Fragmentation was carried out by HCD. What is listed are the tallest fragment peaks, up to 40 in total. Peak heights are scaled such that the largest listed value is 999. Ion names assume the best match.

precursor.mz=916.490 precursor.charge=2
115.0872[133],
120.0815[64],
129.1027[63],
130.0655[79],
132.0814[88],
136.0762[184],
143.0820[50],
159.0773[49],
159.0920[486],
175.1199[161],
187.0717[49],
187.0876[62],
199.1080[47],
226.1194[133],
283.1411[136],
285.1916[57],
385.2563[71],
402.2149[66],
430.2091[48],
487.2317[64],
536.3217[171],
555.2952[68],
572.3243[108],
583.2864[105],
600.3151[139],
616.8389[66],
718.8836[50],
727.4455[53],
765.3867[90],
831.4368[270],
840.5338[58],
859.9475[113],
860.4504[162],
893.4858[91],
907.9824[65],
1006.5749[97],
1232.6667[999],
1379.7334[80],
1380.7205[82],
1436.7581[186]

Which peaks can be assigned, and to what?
{"imm. F": 120.0815, "y_1": 175.1199, "int(PQ)": 226.1194, "int(GPQ)": 283.1411, "int(PQGF)": 430.2091, "y_4": 536.3217, "a_6": 572.3243, "b_6-NH3": 583.2864, "b_6": 600.3151, "y_10^2": 616.8389, "y_12^2": 718.8836, "y_6": 765.3867, "y_14^2": 831.4368, "y_15^2": 859.9475, "y_15^2 M+1": 860.4504, "y_7": 893.4858, "precursor-NH3^2": 907.9824, "y_8": 1006.5749, "y_10": 1232.6667, "y_11": 1379.7334, "y_12": 1436.7581}

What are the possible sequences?
1) LGPQGFPELKNDTFLR, probability 99%

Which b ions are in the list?
b6.

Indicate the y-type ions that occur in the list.
y1, y4, y6, y7, y8, y10, y11, y12, y14 and y15.

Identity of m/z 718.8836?
The peak at m/z 718.8836 is assigned to y_12^2, which represents the last 12 residues (GFPELKNDTFLR), charge 2+.

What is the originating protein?
Uroporphyrinogen decarboxylase (UROD, P06132), residues 6 to 21.